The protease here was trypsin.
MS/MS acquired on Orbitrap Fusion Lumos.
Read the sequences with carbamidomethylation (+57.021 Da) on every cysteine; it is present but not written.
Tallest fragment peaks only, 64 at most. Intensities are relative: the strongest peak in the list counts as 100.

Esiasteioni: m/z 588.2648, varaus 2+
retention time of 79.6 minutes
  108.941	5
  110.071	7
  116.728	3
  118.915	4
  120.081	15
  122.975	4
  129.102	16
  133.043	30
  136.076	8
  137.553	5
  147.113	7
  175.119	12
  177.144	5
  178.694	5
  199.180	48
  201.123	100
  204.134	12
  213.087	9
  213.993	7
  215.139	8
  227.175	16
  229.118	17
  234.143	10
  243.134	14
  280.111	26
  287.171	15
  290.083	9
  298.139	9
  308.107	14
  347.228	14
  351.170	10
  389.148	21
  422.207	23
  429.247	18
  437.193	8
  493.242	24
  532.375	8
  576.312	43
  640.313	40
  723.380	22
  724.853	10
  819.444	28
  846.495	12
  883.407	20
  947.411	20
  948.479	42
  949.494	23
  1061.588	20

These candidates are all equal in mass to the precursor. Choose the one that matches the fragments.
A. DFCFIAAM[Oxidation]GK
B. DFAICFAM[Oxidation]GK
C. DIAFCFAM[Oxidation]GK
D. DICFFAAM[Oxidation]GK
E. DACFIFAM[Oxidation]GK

Candidate D: DICFFAAM[Oxidation]GK. Tally of matched b and y ions: 5 for A, 4 for B, 6 for C, 9 for D and 4 for E.

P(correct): 0.99
Ion assignments: 201.12: a2, 576.31: y6-64, 640.31: y6, 133.04: imm(C(cam)), 493.24: y5, 422.21: y4, 723.38: y7-64, 389.15: b3, 947.41: y8, 883.41: y8-64, 429.25: y5-64, 229.12: b2, 129.10: y1-18, 120.08: imm(F), 287.17: y3-64, 204.13: y2, 351.17: y3, 147.11: y1